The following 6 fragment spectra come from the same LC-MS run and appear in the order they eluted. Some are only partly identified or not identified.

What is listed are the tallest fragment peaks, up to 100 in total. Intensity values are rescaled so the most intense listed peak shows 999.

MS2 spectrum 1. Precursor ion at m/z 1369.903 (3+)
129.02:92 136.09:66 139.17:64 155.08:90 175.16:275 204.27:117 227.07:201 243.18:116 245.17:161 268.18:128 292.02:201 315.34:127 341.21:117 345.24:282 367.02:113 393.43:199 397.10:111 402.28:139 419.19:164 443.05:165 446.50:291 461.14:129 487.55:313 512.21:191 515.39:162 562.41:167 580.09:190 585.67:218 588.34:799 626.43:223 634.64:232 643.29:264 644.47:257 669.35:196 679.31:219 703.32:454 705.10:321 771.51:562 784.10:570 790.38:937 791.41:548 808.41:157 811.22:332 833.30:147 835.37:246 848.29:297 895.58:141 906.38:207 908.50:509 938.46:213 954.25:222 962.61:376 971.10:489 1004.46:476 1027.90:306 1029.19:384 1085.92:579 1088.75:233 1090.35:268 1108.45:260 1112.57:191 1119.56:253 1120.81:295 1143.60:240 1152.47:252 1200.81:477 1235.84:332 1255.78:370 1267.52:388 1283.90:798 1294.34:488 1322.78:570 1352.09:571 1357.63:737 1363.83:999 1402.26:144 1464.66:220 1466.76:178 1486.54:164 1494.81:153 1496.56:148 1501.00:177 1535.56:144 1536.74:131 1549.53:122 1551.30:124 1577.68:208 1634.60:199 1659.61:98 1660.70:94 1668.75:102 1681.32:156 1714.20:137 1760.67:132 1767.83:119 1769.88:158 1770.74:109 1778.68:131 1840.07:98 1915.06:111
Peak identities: 175.16 y1 +R, 402.28 y3 +NL, 588.34 y4 +W, 703.32 y5 +D, 790.38 y6 +S, 1004.46 y8 +TI, 1119.56 y9 +D, 1464.66 y12 +DDD, 1577.68 y13 +I, 1112.57 y28+++, 345.24 b3 +SRT, 515.39 b5 +VA, 643.29 b6 +Q, 771.51 b7 +Q, 908.50 b8 +H, 512.21 b9++ +D, 1152.47 b10 +E, 1267.52 b11 +D, 784.10 b14++ +GIE, 848.29 b15++ +E, 1027.90 b18++ +EDD, 1085.92 b19++ +D, 1200.81 b21++ +DD, 1235.84 b32+++, 227.07 b2-NH3, 791.41 y6 iso1
Match: SRTVAQQHDEDGIEEEDDDDDEIDDDDTISDWNLR selected as M+2, confident
Share of listed intensity explained: 37% | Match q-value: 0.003 | Species: Homo sapiens | Precursor neutral mass: 4106.687 Da (M+2 peak) | Residues whose order the peaks leave open: S1-T3, V4-A5, G12-E14, E16-D18, T28-I29, N33-L34

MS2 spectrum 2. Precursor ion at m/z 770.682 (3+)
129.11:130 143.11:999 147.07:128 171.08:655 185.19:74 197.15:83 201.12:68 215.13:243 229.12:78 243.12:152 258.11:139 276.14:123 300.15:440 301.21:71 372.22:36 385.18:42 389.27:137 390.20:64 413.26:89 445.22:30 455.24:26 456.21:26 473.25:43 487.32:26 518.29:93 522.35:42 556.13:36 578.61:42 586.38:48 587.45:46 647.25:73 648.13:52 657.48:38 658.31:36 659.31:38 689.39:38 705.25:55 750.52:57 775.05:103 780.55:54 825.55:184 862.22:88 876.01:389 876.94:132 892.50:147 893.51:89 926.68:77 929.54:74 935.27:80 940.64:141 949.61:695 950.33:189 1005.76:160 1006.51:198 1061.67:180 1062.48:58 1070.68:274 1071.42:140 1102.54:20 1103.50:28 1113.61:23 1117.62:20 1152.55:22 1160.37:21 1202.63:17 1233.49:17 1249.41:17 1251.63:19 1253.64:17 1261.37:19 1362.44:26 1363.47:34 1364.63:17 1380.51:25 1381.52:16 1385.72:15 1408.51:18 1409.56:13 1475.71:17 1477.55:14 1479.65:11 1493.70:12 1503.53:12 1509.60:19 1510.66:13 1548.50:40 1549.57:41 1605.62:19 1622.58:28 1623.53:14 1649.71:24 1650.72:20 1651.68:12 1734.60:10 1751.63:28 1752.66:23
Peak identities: -
Match: none found
Precursor neutral mass: 2309.024 Da

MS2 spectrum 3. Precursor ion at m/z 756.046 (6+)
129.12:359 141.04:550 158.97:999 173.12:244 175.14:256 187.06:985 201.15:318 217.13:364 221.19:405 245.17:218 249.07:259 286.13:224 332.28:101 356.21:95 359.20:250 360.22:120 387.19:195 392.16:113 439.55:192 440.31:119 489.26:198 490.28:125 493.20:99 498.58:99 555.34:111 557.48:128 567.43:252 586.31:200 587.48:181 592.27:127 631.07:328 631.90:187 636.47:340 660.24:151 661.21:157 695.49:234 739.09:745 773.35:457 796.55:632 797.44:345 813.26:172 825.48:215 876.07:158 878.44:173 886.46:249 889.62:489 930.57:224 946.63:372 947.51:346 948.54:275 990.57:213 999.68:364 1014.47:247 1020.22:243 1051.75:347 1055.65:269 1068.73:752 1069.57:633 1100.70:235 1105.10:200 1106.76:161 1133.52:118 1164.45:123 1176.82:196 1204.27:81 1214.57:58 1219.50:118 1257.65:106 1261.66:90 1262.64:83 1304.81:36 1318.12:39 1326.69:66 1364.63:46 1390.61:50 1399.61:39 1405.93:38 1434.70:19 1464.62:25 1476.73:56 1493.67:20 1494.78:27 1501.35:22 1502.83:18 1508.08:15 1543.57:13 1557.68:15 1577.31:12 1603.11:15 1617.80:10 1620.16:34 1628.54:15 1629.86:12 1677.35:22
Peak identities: 175.14 y1 +R, 489.26 y4 +GKE, 245.17 y4++, 636.47 y5 +F, 773.35 y6 +H, 886.46 y7 +L, 1014.47 y8 +Q, 557.48 y9++ +V, 631.07 y10++ +F, 695.49 y11++ +E, 1476.73 y12 +S, 739.09 y12++, 889.62 y14++ +WD, 946.63 y15++ +N, 1020.22 y16++ +F, 1068.73 y17++ +P, 1257.65 y20++ +QHI, 187.06 b2 +GE, 286.13 b3 +V, 387.19 b4 +T, 332.28 b6++ +FE, 1133.52 b10, 567.43 b10++, 1214.57 b11-H2O, 359.20 a4, 796.55 y13++ or y19+++, 158.97 immonium W
Match: GEVTFEDVKQVFGQTTIHQHIPFNWDSEFVQLHFGKER selected as M+1, probable
Share of listed intensity explained: 48% | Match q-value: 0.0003 | Species: Homo sapiens | Precursor neutral mass: 4530.232 Da (M+1 peak) | Residues whose order the peaks leave open: G1-E2, F5-E6, D7-Q10, V11-H18, Q19-I21, W25-D26, G35-E37

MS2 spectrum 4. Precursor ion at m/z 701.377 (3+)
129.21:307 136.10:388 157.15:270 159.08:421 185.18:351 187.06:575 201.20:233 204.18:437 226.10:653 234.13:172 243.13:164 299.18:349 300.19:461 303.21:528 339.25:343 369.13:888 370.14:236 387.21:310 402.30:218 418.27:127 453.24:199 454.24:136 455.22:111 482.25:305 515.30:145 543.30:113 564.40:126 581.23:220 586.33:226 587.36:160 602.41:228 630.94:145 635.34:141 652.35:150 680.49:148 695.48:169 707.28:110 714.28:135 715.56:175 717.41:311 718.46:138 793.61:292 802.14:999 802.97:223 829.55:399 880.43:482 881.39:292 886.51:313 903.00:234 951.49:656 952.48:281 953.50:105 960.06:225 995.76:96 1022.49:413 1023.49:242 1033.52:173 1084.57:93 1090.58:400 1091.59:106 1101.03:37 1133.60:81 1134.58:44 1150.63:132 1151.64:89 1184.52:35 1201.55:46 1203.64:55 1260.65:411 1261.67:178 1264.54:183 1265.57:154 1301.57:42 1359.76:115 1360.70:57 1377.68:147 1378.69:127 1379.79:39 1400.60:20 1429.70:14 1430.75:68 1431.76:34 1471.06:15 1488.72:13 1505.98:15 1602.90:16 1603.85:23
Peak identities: 204.18 y2 +GK, 303.21 y3 +V, 402.30 y4 +V, 515.30 y5 +L, 602.41 y6 +S, 717.41 y7 +D, 880.43 y8 +Y, 951.49 y9 +A, 1022.49 y10 +A, 1150.63 y11 +Q, 1264.54 y12 +N, 1377.68 y13 +L, 1602.90 y15 +PQ, 802.14 y15++, 187.06 b2 +N(deam)A, 300.19 b3 +I, 387.21 b4 +S, 299.18 b6++ +LP, 1359.76 y13-H2O, 680.49 y13-H2O++, 369.13 b4-H2O, 482.25 b5-H2O, 707.28 b7-H2O, 159.08 a2, 1133.60 b11-H2O or y11-NH3, 695.48 parent-H2O+++, 136.10 immonium Y, 718.46 y7 iso1, 881.39 y8 iso1, 1023.49 y10 iso1, 1265.57 y12 iso1, 1378.69 y13 iso1
Match: N(deam)AISLPQLNQAAYDSLVVGK, probable
Share of listed intensity explained: 53% | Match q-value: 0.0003 | Species: Homo sapiens | Precursor neutral mass: 2101.109 Da | Residues whose order the peaks leave open: N1-A2, G19-K20

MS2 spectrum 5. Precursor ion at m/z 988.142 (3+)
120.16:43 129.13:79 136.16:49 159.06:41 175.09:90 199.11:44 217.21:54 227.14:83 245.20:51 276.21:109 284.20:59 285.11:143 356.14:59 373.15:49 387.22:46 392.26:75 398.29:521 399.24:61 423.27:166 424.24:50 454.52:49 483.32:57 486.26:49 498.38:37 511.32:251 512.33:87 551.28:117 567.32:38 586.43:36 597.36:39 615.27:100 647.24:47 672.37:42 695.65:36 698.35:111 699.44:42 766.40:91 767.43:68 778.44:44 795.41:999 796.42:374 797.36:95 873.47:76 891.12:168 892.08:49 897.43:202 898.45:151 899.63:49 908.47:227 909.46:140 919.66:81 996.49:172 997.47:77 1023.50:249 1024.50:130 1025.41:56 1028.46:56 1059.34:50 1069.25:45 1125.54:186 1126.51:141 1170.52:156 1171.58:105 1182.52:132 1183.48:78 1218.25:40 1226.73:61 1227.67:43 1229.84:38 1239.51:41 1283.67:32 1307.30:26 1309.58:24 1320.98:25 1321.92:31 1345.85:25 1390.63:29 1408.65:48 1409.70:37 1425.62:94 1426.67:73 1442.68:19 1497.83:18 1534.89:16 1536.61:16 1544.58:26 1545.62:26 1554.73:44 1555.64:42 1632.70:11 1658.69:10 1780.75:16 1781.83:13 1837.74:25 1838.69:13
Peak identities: 175.09 y1 +R, 276.21 y2 +T, 423.27 y3 +F, 551.28 y4 +Q, 698.35 y5 +F, 795.41 y6 +P, 908.47 y7 +L, 1023.50 y8 +D, 1170.52 y9 +F, 1425.62 y12 +D(-h2o)GT, 1554.73 y13 +E, 1780.75 y15 +PE, 891.12 y15++, 1837.74 y16 +G, 919.66 y16++, 1226.73 y22++, 285.11 b2 +FH, 398.29 b3 +L, 511.32 b4 +L, 766.40 b7 +PGT, 897.43 b8 +M, 996.49 b9 +V, 1125.54 b10 +E, 1182.52 b11 +G, 1390.63 b13-H2O, 483.32 a4, 399.24 b3 iso1, 424.24 y3 iso1, 512.33 b4 iso1, 699.44 y5 iso1, 796.42 y6 iso1, 909.46 y7 iso1, 997.47 b9 iso1, 1024.50 y8 iso1, 1126.51 b10 iso1, 1171.58 y9 iso1, 1183.48 b11 iso1, 1426.67 y12 iso1, 1555.64 y13 iso1, 1781.83 y15 iso1, 1838.69 y16 iso1
Match: FHLLPGTMVEGPEED(-h2o)GTFDLPFQFTR, possible; FHLLPGTMVEGPEEDGT(-h2o)FDLPFQFTR, unlikely; FHLLPGTMVEGPEE(-h2o)DGTFDLPFQFTR, unlikely
These differ only in where the modification sits.
Species: Homo sapiens | Precursor neutral mass: 2961.404 Da

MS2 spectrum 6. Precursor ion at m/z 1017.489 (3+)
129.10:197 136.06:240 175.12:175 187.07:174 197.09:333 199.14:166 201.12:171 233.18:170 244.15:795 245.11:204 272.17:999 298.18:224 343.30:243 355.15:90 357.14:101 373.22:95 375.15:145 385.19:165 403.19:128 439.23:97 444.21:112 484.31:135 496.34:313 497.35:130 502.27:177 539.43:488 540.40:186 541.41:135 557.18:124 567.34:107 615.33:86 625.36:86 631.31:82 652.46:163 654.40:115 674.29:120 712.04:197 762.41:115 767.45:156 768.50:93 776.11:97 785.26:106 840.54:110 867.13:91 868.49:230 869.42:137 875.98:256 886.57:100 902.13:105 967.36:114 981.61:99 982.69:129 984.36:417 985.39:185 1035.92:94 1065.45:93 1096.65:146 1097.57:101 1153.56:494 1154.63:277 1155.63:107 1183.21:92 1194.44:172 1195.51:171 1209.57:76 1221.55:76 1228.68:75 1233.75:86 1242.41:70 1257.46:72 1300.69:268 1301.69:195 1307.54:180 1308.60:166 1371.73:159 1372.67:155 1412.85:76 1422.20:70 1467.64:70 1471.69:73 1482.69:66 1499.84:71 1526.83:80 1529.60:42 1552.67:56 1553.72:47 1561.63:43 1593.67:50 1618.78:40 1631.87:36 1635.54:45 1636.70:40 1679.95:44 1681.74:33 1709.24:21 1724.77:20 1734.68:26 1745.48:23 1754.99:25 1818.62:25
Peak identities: 244.15 y2 +PK, 343.30 y3 +V, 539.43 y5 +PV, 652.46 y6 +L, 767.45 y7 +D, 868.49 y8 +T, 981.61 y9 +L, 1096.65 y10 +D, 1153.56 y11 +G, 1300.69 y12 +F, 1371.73 y13 +A, 1499.84 y14 +Q, 984.36 b10, 1194.44 b12 +PL, 1307.54 b13 +L, 654.40 b13++, 712.04 b14++ +D, 840.54 b16++ +EQ, 875.98 b17++ +A, 1035.92 b20++ +FGD, 129.10 y1-H2O, 1482.69 y14-NH3, 674.29 b8-H3PO4, 967.36 b10-NH3, 1209.57 b13-H3PO4, 540.40 y5 iso1, 768.50 y7 iso1, 869.42 y8 iso1, 985.39 b10 iso1, 1097.57 y10 iso1, 1154.63 y11 iso1, 1301.69 y12 iso1, 1308.60 b13 iso1, 1372.67 y13 iso1
Match: NGAAGPHS(ph)PDPLLDEQAFGDLTDLPVVPK, possible
Precursor neutral mass: 3049.445 Da

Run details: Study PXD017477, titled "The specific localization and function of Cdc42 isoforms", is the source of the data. Sample from Homo sapiens. GFP-Trap pull-down from transfected HEK cell lysates, on-bead trypsin/LysC digestion, C18 StageTip desalting; nanoLC C18 50 cm, 100 min gradient, Orbitrap Fusion with HCD and ion-trap MS/MS; Sequest HT/Proteome Discoverer search results (.msf). Sample details: strain: HEK; material: cell lysate; extract: GFP-Trap immunoprecipitation, on-bead trypsin/LysC digest; time: 2 days after transfection. Peptides were generated by digestion with trypsin. How were the spectra acquired? On Orbitrap Fusion, using HCD. Expect fragment mass errors of up to 0.5 m/z.